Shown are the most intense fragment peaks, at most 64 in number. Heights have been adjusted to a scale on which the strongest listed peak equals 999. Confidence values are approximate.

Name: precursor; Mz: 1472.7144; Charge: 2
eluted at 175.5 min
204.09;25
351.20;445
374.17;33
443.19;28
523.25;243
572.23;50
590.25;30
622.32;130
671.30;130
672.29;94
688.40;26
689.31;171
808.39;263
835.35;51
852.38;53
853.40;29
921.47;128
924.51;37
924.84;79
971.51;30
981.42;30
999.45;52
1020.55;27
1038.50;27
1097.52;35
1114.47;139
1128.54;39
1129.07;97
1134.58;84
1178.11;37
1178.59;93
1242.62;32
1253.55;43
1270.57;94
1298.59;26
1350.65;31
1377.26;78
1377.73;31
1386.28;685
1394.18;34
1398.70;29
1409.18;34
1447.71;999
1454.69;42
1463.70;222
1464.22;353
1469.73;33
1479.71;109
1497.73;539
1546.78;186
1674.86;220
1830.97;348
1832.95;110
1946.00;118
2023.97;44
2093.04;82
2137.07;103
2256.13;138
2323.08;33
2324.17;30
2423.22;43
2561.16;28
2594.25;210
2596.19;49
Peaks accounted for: 351.20 [y3 +GFK], 523.25 [y5 +GD], 622.32 [y6 +V], 808.39 [y8 +GE], 921.47 [y9 +L], 1020.55 [y10 +V], 1134.58 [y11 +N], 1350.65 [y13 +SE], 1447.71 [y14 +P], 1546.78 [y15 +V], 1674.86 [y16 +K], 1830.97 [y18 +GV], 1946.00 [y19 +D], 2093.04 [y20 +F], 2256.13 [y21 +Y], 1178.11 [y22²⁺ +V], 1242.62 [y23²⁺ +E], 374.17 [b4], 590.25 [b6 +SE], 689.31 [b7 +V], 852.38 [b8 +Y], 999.45 [b9 +F], 1114.47 [b10 +D], 1270.57 [b12 +GV], 1497.73 [b14 +KV], 2023.97 [b19], 2137.07 [b20 +L], 2323.08 [b22 +GE], 2594.25 [b25 +VGD], 443.19 [b5-H2O], 572.23 [b6-H2O], 671.30 [b7-H2O], 672.29 [b7-NH3], 835.35 [b8-NH3], 981.42 [b9-H2O], 1253.55 [b12-NH3], 1479.71 [b14-H2O], 1469.73 [a14], 1463.70 [precursor-H2O²⁺], 1464.22 [precursor-NH3²⁺]
ID: ASNTSEVYFDGVKVPSENVLGEVGDGFK, probability 99%
Modified residues: none; Formula: C130H198N32O46; Calculated monoisotopic mass: 2943.4138 Da; Mass error: +0.2 ppm; Explained intensity: 78%; Backbone bonds with an ion: 18 of 27; Precursor neutral mass: 2943.414 Da

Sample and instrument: The sample derives from Mus musculus. Conditions of this sample: material: primary hepatocytes; genotype: liver-specific Cluh knockout. Proteins were cut into peptides with trypsin. Spectra were acquired by HCD fragmentation; the instrument was Q Exactive.